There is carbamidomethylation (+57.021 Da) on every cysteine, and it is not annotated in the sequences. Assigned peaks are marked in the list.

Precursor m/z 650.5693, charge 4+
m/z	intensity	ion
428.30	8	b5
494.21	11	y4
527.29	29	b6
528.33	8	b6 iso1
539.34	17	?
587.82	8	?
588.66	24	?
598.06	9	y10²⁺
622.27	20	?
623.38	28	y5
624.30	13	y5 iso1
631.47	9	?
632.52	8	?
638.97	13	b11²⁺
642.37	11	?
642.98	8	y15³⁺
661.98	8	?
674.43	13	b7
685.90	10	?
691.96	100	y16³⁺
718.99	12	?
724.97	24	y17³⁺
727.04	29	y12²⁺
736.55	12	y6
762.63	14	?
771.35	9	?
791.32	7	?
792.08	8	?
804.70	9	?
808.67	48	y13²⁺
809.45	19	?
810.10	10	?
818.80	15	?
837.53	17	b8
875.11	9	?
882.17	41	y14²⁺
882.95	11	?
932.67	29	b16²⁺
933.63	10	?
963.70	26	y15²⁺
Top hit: GGAELVFYFYEESNKELESFLK (99%)
Formula: C122H175N25O38; Theoretical neutral mass: 2598.2530 Da; Precursor mass error: -1.9 ppm; Intensity explained: 65%; Bonds covered: 11 of 21; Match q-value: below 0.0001; Order not shown by the fragments: G1-L5, S13-E16, S19-K22

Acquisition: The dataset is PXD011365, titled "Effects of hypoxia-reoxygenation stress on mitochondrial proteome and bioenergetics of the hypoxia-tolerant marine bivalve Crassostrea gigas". The sample was obtained from Magallana gigas. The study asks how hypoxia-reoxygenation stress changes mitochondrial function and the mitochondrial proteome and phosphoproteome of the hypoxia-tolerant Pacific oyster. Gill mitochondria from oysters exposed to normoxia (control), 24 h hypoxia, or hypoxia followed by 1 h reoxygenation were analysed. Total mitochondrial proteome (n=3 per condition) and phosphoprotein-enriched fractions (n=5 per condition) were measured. The sample: material: gill mitochondria; extract: phosphoprotein-enriched mitochondrial proteins. The protease used was trypsin. Fragment tolerance: 0.5 m/z.